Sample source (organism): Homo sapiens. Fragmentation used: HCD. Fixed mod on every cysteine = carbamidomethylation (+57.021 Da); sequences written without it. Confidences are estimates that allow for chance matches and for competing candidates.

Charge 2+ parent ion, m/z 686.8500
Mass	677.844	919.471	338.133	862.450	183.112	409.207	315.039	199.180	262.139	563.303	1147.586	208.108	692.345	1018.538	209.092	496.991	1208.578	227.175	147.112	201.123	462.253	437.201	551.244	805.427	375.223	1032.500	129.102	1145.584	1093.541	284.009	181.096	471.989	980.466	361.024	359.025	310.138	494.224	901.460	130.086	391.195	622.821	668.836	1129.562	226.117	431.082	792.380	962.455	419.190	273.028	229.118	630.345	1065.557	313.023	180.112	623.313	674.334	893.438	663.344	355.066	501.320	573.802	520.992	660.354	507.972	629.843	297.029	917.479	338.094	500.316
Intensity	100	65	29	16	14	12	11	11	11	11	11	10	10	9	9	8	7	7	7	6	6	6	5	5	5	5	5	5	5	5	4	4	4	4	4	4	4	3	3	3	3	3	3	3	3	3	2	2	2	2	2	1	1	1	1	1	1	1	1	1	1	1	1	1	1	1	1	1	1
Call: QPEVGGLETSLDK (confident)
Formula: C58H97N15O23 | Calculated monoisotopic mass: 1371.6882 Da | Taxon: Homo sapiens | Precursor neutral mass: 1371.685 Da | Order not fixed by the main ion series: none
Fragment ions: 129.10 (y1-H2O), 130.09 (y1-NH3), 147.11 (y1), 183.11 (int SL-H2O), 201.12 (int SL), 208.11 (b2-H2O), 209.09 (b2-NH3), 226.12 (b2), 229.12 (int EV), 262.14 (y2), 338.13 (b3-NH3), 375.22 (y3), 437.20 (b4-NH3), 462.25 (y4), 494.22 (b5-NH3), 551.24 (b6-NH3), 563.30 (y5), 622.82 (y12++), 663.34 (b7-H2O), 674.33 (y6-H2O), 677.84 (parent-H2O++), 692.35 (y6), 792.38 (b8-H2O), 805.43 (y7), 862.45 (y8), 893.44 (b9-H2O), 901.46 (y9-H2O), 919.47 (y9), 980.47 (b10-H2O), 1018.54 (y10), 1093.54 (b11-H2O), 1129.56 (y11-H2O), 1147.59 (y11), 1208.58 (b12-H2O)